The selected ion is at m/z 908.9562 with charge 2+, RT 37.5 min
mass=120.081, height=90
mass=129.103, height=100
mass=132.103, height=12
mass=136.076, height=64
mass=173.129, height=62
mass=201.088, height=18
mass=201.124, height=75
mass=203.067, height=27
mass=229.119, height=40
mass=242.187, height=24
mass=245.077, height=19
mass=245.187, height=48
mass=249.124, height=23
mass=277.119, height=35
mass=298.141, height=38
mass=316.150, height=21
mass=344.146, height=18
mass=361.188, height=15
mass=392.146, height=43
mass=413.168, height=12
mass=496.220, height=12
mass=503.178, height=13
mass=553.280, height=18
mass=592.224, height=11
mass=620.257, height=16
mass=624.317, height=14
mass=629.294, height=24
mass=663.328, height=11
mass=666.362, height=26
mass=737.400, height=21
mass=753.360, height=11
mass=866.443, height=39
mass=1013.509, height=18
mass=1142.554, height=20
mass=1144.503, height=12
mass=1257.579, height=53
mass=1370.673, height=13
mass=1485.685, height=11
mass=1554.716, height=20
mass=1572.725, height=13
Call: LKGFGYAEFEDLDSLL [0.99]
Modifications: none | Molecular formula: C85H125N17O27 | Precursor mass error: +2.6 ppm | Share of listed intensity explained: 79% | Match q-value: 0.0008 | From protein: Eukaryotic translation initiation factor 4B (EIF4B, P23588) | Taxon: Homo sapiens | Observed mass: 1815.898 Da | Cleavage: one end was not made by the enzyme | Order not fixed by the main ion series: L1-K2, G3-Y6
Explained peaks: 132.103 -> y1 | 245.187 -> y2 | 242.187 -> b2 | 666.362 -> b6 | 737.400 -> b7 | 866.443 -> b8 | 1013.509 -> b9 | 1142.554 -> b10 | 1257.579 -> b11 | 629.294 -> b11²⁺ | 1370.673 -> b12 | 1485.685 -> b13 | 1572.725 -> b14 | 1554.716 -> b14-H2O | 173.129 -> SL-CO internal | 201.088 -> AE internal | 201.124 -> SL internal | 203.067 -> DS internal | 229.119 -> DL internal | 245.077 -> ED internal | 249.124 -> EF-CO internal | 277.119 -> EF internal | 298.141 -> LDS-H2O internal | 316.150 -> LDS internal | 344.146 -> DLD internal | 392.146 -> FED internal | 120.081 -> Imm-F | 136.076 -> Imm-Y

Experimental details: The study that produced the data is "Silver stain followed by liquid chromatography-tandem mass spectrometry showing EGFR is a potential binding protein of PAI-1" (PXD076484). The sample material stems from Homo sapiens. Digestion was done with trypsin. The instrument in this experiment was Q Exactive Plus; ions were fragmented by HCD.